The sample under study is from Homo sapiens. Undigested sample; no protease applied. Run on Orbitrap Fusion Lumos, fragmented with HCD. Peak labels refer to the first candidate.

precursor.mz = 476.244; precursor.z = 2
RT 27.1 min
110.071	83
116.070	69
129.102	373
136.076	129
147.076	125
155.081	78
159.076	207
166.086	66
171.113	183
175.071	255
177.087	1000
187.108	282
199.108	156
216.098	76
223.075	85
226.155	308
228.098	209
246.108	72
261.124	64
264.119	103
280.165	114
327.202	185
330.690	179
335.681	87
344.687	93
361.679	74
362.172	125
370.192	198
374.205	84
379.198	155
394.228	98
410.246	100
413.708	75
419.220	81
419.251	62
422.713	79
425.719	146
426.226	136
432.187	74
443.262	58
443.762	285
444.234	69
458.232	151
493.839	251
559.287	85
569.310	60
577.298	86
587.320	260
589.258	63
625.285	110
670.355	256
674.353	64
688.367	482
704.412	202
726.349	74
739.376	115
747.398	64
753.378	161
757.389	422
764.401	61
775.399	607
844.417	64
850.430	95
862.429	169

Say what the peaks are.
y2 +SA: 177.09
y3 +S: 264.12
y6 +PYT: 625.29
y7 +K: 753.38
y8 +P: 850.43
y8++: 425.72
b2 +TP: 199.11
b3 +K: 327.20
b5 +PY: 587.32
b6 +T: 688.37
b6++: 344.69
b7 +S: 775.40
b8 +S: 862.43
y2-H2O: 159.08
y3-H2O: 246.11
b5-H2O: 569.31
b6-H2O: 670.36
b6-H2O++: 335.68
b7-H2O: 757.39
b7-H2O++: 379.20
b8-H2O: 844.42
b8-H2O++: 422.71
a2: 171.11
internal SS-CO: 147.08
internal SS: 175.07
internal PK: 226.16
internal PY: 261.12
internal PYT: 362.17
internal PKPYTS: 674.35
immonium Y: 136.08

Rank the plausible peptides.
* TPKPYTSSA [99%]

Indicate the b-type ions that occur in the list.
b2, b3, b5, b6, b7 and b8.

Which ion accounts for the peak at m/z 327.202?
You are looking at b3 at m/z 327.202, which corresponds to the first 3 residues (TPK), charge 1+.

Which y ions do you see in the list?
y2, y3, y6, y7 and y8.

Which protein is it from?
Tight junction protein 1 (TJP1, Q07157), residues 1528 to 1536.